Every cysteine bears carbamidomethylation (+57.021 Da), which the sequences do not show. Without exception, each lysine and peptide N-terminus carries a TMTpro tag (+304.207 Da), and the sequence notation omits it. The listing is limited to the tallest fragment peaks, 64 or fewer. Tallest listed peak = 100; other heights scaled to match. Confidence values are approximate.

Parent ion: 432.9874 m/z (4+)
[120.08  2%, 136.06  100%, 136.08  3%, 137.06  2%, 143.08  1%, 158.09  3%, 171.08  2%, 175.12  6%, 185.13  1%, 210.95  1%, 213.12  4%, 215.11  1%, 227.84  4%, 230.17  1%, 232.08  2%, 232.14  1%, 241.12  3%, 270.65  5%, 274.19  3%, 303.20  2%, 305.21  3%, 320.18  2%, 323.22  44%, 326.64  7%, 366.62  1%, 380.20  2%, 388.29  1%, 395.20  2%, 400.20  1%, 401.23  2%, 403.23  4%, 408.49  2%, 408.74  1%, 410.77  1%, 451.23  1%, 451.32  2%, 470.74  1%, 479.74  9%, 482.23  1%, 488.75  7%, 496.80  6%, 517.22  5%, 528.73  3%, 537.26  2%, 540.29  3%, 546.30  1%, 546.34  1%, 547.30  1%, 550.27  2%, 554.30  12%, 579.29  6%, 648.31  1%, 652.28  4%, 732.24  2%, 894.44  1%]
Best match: KAS(+79.97)DVHEVR
How sure: 0.90
Modifications: phosphorylation on S3
Theoretical neutral mass: 1727.9217 Da
Bonds covered: 5 of 8
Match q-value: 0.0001
Species: Homo sapiens
Neutral mass: 1727.920 Da
Residues the ladder does not order: K1-D4
Assignments:
mz,ion
496.80,b4-H3PO4^2+
175.12,y1
270.65,y4^2+
403.23,y3
274.19,y2
305.21,intact tag
158.09,y1-NH3
540.29,y4
320.18,y5^2+
408.49,precursor-H3PO4^4+
546.34,b5-H3PO4^2+
894.44,y8-H3PO4
408.74,precursor-H3PO4^4+ isotope

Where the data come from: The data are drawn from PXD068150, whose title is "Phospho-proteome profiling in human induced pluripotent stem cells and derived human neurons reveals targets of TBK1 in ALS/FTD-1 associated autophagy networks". The sample was taken from Homo sapiens. Experimental condition: method: TMTpro 18-plex, Orbitrap HCD MS2. Proteins were digested with trypsin. Fragmented by HCD.